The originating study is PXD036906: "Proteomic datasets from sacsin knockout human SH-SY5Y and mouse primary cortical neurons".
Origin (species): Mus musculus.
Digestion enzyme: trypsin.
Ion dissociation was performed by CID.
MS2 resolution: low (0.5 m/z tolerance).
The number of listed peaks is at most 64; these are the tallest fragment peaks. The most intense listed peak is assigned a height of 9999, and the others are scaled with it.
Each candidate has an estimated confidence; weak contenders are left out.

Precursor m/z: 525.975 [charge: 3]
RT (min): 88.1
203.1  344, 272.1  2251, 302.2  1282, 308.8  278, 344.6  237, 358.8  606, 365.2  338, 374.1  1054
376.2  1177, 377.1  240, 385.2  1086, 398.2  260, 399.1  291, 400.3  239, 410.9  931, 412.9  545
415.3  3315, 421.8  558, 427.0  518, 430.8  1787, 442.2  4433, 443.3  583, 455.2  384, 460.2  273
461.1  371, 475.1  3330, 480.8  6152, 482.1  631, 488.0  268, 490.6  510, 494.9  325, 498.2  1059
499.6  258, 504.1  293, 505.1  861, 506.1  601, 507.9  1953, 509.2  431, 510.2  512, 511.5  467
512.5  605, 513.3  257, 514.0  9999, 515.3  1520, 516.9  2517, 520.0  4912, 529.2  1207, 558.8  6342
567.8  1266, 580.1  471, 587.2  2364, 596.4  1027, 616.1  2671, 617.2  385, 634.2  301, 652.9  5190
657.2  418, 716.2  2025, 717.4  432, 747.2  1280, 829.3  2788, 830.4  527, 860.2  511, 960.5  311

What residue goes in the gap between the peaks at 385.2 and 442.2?
Measured gap 57.0 versus residue mass 57.0: a match to glycine (G).

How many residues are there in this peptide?
Number of residues: 12.

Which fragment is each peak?
- y(2) +PR, 272.1
- y(3) +L, 385.2
- y(4) +G, 442.2
- y(5) +S, 529.2
- y(6) +S, 616.1
- y(6) 2+, 308.8
- y(7) +M, 747.2
- y(7) 2+, 374.1
- y(8) +L, 860.2
- y(8) 2+, 430.8
- b(3) 2+ +(+229.16)-LYP, 302.2
- b(4) +I, 716.2
- b(5) +L, 829.3
- b(5) 2+, 415.3
- b(6) +M, 960.5
- b(6) 2+, 480.8
- b(8) 2+ +SS, 567.8
- b(9) 2+ +G, 596.4
- b(10) 2+ +L, 652.9
- b(7)-H2O 2+, 515.3
- b(8)-H2O 2+, 558.8
- b(9)-H2O 2+, 587.2
- p-H2O 3+, 520.0
- y(4) isotope, 443.3
- b(4) isotope, 717.4
- b(5) isotope, 830.4

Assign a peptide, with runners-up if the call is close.
(+229.16)-LYPILMSSGLPR
Estimated confidence: 99%
Close rivals: none

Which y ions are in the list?
y2, y3, y4, y5, y6, y7 and y8.

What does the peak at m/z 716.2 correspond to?
m/z: 716.2 | Ion: b(4) | Description: the first 4 residues (LYPI), charge 1+

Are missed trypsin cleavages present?
Zero missed sites.